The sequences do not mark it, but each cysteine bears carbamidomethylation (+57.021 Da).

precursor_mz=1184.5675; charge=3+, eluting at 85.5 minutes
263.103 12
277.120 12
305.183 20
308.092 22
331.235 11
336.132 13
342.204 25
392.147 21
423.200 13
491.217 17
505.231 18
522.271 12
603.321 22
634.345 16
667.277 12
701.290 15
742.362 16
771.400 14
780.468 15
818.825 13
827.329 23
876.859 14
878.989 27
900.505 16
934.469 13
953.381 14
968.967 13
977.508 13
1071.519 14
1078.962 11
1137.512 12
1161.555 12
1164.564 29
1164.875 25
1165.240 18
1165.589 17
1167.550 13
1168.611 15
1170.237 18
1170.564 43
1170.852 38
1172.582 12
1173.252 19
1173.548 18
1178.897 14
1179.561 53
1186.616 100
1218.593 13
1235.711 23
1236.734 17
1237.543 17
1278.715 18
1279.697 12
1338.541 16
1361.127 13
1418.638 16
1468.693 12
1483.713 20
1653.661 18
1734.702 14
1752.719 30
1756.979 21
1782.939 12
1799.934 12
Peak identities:
| m/z | ion |
|---|---|
| 331.24 | y3 +ALK |
| 634.35 | y6 +STD |
| 771.40 | y7 +H |
| 934.47 | y8 +Y |
| 1071.52 | y9 +H |
| 1218.59 | y10 +F |
| 1483.71 | y12 +HQ |
| 742.36 | y12²⁺ |
| 1179.56 | y20²⁺ |
| 342.20 | b3 +IID |
| 1167.55 | b20²⁺ |
| 1170.56 | y20-H2O²⁺ |
| 968.97 | b17-NH3²⁺ |
| 1178.90 | parent-NH3³⁺ |
| 392.15 | int. DFE |
| 423.20 | int. GEHV |
| 491.22 | int. DFEV |
| 505.23 | int. IDFE |
Proposed peptide: IIDFEVDTFNGEHVHLSDHQFHYHSTDALK (probable, 90%)
Modified residues: none; Chemical formula: C160H227N43O50; Calculated mass: 3550.6542 Da; Precursor error: +7.5 ppm; Share of listed intensity explained: 29%; Bond coverage: 9 of 29; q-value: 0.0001; Order taken from the database: I1-D3, F4-N10, G11-D18, H19-Q20, S25-D27, A28-K30

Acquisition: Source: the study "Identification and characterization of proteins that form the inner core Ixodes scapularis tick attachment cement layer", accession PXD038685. Species in the dataset: Ixodes scapularis and Oryctolagus cuniculus. The digest was prepared with trypsin. Which instrument? Q Exactive HF.